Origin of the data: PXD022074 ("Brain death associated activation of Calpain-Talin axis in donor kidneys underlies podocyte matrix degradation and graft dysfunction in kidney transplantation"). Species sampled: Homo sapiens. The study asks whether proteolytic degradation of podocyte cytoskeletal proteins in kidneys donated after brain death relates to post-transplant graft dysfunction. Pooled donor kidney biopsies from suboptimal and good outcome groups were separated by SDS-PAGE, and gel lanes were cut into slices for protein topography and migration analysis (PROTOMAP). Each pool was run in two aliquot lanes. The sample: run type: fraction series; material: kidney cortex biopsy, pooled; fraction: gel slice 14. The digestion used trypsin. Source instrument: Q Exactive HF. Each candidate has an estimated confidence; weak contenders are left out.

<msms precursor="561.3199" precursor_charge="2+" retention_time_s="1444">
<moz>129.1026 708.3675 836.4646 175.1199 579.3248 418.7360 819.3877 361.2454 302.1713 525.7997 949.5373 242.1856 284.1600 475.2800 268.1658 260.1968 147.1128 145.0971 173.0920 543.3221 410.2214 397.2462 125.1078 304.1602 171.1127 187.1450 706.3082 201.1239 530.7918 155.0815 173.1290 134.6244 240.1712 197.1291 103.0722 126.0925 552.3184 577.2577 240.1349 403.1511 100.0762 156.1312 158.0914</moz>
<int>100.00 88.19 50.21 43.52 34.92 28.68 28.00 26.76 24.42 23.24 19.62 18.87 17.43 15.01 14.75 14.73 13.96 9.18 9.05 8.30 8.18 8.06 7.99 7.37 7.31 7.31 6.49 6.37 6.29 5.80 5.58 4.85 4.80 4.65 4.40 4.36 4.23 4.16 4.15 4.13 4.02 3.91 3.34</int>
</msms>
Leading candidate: ATLKEFKER
Conf.: high
Modifications: none
Monoisotopic mass: 1120.6241 Da
Precursor error: +1.1 ppm
Intensity explained: 56%
Backbone bonds with an ion: 7 of 8
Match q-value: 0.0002
Peaks accounted for:
708.3675 → y5
836.4646 → y6
175.1199 → y1
579.3248 → y4
418.7360 → y6^2
525.7997 → y8^2
949.5373 → y7
242.1856 → int LK
475.2800 → y7^2
268.1658 → b3-H2O
145.0971 → a2
173.0920 → b2
543.3221 → b5
410.2214 → y6-NH3^2
397.2462 → b4-NH3
304.1602 → y2
155.0815 → b2-H2O
552.3184 → precursor-H2O^2
158.0914 → y1-NH3